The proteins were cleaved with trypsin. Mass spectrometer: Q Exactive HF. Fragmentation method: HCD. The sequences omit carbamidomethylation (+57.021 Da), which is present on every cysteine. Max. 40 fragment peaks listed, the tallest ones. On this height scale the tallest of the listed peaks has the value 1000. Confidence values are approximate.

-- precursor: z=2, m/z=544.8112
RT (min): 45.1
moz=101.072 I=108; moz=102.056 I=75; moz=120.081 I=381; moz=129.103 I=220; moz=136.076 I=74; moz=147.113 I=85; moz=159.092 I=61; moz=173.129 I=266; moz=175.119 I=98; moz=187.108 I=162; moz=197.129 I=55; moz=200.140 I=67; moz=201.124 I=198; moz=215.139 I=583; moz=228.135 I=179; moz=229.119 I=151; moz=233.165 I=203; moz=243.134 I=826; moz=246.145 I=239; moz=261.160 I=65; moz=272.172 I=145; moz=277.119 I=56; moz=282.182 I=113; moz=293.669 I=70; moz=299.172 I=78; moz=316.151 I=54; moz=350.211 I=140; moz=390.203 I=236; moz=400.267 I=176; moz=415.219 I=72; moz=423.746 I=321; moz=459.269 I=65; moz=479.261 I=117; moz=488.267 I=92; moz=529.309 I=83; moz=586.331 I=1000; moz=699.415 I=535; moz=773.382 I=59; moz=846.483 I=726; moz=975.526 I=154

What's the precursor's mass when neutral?
1087.608 Da; that is (m/z − 1.00728) times 2.

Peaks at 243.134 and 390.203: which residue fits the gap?
The difference is 147.069, which corresponds to phenylalanine (F), residue mass 147.068.

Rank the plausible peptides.
LEFLGEKPR (confident, 99%)

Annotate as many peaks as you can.
102.056 → Imm-E
120.081 → Imm-F
175.119 → y1
215.139 → a2
233.165 → int FL-CO
243.134 → b2
261.160 → int FL
272.172 → y2
277.119 → int EF
293.669 → y5(2+)
350.211 → y6(2+)
390.203 → b3
400.267 → y3
423.746 → y7(2+)
479.261 → y8-H2O(2+)
488.267 → y8(2+)
529.309 → y4
586.331 → y5
699.415 → y6
846.483 → y7
975.526 → y8

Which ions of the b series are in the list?
b2 and b3.

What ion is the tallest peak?
What appears at m/z 586.331 is y5, namely the last 5 residues (GEKPR), charge 1+.

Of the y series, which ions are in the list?
y1, y2, y3, y4, y5, y6, y7 and y8.